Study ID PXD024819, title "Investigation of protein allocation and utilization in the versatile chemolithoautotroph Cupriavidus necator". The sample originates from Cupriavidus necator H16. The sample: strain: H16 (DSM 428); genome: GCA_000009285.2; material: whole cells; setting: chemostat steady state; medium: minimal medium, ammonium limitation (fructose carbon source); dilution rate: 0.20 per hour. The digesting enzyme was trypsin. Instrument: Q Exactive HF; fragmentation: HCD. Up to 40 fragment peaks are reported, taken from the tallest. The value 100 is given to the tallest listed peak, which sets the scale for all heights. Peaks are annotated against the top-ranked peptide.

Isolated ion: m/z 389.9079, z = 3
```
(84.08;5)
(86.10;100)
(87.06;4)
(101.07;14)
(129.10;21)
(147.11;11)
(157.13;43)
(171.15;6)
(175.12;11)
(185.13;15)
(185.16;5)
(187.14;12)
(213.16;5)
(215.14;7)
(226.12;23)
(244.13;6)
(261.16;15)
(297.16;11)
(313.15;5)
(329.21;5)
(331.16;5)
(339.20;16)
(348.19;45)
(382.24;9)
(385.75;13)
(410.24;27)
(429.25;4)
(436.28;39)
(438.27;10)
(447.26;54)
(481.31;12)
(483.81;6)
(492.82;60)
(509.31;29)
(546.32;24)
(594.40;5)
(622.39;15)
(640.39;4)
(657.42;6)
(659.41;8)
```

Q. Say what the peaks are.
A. 147.11 = y(1) +K, 261.16 = y(2) +N, 348.19 = y(3) +S, 447.26 = y(4) +V, 546.32 = y(5) +V, 659.41 = y(6) +L, 297.16 = b(3) +APQ, 410.24 = b(4) +I, 509.31 = b(5) +V, 622.39 = b(6) +L, 129.10 = y(1)-H2O, 244.13 = y(2)-NH3, 331.16 = y(3)-NH3, 429.25 = y(4)-H2O, 382.24 = a(4), 481.31 = a(5), 594.40 = a(6), 185.16 = internal IV-CO, 213.16 = internal IV, 226.12 = internal PQ, 339.20 = internal PQI, 438.27 = internal PQIV, 84.08 = immonium K-NH3, 86.10 = immonium L/I, 87.06 = immonium N, 101.07 = immonium Q

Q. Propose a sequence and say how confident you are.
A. APQIVLVVSNK
Estimated confidence: almost certain
Close rivals: -

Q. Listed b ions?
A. b3, b4, b5 and b6.

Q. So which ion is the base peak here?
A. The peak at m/z 86.10 comes from immonium L/I, that is, the immonium ion of leucine or isoleucine.

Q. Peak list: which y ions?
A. y1, y2, y3, y4, y5 and y6.

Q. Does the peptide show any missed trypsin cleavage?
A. No, none.